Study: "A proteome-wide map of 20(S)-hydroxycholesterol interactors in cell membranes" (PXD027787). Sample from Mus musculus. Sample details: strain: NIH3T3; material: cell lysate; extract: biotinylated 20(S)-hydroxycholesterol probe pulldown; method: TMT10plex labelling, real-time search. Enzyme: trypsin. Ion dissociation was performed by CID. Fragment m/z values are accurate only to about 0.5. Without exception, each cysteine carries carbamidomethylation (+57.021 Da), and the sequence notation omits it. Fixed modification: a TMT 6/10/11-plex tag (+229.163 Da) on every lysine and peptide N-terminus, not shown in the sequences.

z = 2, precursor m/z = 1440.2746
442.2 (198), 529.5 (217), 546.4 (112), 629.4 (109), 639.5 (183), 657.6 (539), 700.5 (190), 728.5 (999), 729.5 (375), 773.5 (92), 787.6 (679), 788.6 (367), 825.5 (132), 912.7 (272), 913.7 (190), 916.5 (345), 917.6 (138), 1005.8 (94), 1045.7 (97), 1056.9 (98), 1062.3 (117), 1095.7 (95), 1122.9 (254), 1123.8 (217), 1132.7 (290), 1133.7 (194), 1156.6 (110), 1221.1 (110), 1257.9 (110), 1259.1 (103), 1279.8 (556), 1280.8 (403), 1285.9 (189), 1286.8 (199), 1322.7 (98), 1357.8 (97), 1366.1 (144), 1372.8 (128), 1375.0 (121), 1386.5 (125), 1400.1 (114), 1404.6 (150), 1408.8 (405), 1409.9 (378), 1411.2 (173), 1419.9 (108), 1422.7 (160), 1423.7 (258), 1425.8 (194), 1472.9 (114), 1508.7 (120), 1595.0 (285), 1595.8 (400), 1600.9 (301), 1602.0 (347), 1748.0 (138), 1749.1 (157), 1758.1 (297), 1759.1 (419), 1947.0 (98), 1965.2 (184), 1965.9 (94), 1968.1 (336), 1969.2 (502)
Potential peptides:
- VLSQAPSPLYSVEFSEEPFGVIVR (99%)
Modifications: only the fixed ones
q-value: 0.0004
Fragment assignments: 787.6 y7; 916.5 y8; 1045.7 y9; 1132.7 y10; 1279.8 y11; 1408.8 y12; 1595.0 y14; 1968.1 y17; 529.5 b3; 657.6 b4; 728.5 b5; 825.5 b6; 912.7 b7; 1122.9 b9; 1285.9 b10; 1372.8 b11; 1600.9 b13; 1748.0 b14; 639.5 b4-H2O; 629.4 a4; 700.5 a5; 1257.9 a10; 729.5 b5 M+1; 788.6 y7 M+1; 913.7 b7 M+1; 917.6 y8 M+1; 1123.8 b9 M+1; 1133.7 y10 M+1; 1280.8 y11 M+1; 1409.9 y12 M+1; 1602.0 b13 M+1; 1749.1 b14 M+1; 1969.2 y17 M+1